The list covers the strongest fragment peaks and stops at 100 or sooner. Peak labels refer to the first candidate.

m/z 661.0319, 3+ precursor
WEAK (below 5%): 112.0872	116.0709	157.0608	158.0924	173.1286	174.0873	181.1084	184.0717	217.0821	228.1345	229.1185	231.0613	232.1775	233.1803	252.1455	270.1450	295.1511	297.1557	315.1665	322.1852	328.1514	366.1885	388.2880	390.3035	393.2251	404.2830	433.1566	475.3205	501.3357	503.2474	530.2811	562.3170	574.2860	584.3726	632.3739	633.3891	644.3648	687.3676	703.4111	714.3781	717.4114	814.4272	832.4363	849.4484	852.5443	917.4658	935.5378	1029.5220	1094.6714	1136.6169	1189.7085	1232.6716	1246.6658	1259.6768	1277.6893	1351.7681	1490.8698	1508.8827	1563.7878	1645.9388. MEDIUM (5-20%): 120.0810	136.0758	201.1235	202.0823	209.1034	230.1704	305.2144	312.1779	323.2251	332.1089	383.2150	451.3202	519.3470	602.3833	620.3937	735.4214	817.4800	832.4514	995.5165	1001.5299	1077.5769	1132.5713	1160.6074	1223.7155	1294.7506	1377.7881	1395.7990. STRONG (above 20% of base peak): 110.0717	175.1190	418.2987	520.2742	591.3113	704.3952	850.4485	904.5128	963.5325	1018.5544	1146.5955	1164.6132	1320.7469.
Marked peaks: 175.12 is y1, 312.18 is y2, 383.22 is y3, 520.27 is y4, 591.31 is y5, 704.40 is y6, 817.48 is y7, 904.51 is y8, 1018.55 is y9, 1246.67 is y11, 1563.79 is y14, 418.30 is b1, 519.35 is b2, 620.39 is b3, 735.42 is b4, 850.45 is b5, 963.53 is b6, 1077.58 is b7, 1164.61 is b8, 1277.69 is b9, 158.09 is y1-NH3, 295.15 is y2-NH3, 366.19 is y3-NH3, 503.25 is y4-NH3, 574.29 is y5-NH3, 687.37 is y6-NH3, 1001.53 is y9-NH3, 501.34 is b2-H2O, 602.38 is b3-H2O, 717.41 is b4-H2O, 832.44 is b5-H2O, 1146.60 is b8-H2O, 1259.68 is b9-H2O, 390.30 is a1, 935.54 is a6, 1136.62 is a8, 173.13 is int. SL-CO, 174.09 is int. NS-CO, 181.11 is int. AH-CO, 184.07 is int. NS-H2O, 201.12 is int. SL, 202.08 is int. NS, 209.10 is int. AH, 217.08 is int. TD, 228.13 is int. LN, 229.12 is int. DL, 231.06 is int. DD, 297.16 is int. LNS-H2O, 315.17 is int. LNS, 322.19 is int. IAH, 332.11 is int. TDD, 393.23 is int. IAHA, 433.16 is int. TTDD, 110.07 is Imm-H, 112.09 is Imm-R-NH3, 305.21 is whole tag
Call: [+304.2071]-LTTDDLNSLIAHAHR
Reliability: secure, 99%
Calculated monoisotopic mass: 1980.0713 Da
Mass error: +1.3 ppm
Matched intensity: 77%
Bond coverage: 14 of 14
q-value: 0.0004
From protein: MICOS complex subunit MIC60 (IMMT, A0A9F2RAL8)
Position in protein: 400-414
Organism: Python bivittatus
Measured neutral mass: 1980.074 Da

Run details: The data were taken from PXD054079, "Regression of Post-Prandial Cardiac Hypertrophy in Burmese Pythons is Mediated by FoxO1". Sample: Python bivittatus. Digestion was done with trypsin. Which instrument? Q Exactive HF-X. Note that fragments of known charge are reported as if singly charged.